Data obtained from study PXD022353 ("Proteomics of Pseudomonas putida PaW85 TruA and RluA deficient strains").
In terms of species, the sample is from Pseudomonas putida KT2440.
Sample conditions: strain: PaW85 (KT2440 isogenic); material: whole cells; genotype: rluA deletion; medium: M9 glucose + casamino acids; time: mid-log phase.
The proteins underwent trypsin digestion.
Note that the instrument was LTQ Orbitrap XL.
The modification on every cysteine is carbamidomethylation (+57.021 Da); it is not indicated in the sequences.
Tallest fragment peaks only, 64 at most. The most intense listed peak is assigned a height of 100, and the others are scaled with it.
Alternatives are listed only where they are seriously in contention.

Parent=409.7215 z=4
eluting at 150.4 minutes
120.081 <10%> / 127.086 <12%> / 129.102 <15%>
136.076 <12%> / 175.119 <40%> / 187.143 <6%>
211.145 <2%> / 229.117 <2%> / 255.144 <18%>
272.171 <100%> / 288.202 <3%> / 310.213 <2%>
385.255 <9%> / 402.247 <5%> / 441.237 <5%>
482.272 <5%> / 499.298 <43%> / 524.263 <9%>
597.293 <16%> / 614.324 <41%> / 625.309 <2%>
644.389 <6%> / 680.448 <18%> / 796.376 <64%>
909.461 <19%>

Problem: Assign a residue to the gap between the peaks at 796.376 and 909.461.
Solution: Gap: 113.085 | Match: leucine or isoleucine (L/I) | Residue mass: 113.084

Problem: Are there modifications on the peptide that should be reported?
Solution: Modifications to report: none.

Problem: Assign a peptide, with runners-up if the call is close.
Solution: AMAHITGGGLLDNIPR 99%

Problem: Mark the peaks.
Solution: y1 at 175.119, y2 at 272.171, y3 at 385.255, y4 at 499.298, y5 at 614.324, b5 at 524.263, b6 at 625.309, b9 at 796.376, b10 at 909.461, y2-NH3 at 255.144, y4-NH3 at 482.272, y5-NH3 at 597.293, IP internal at 211.145, LD internal at 229.117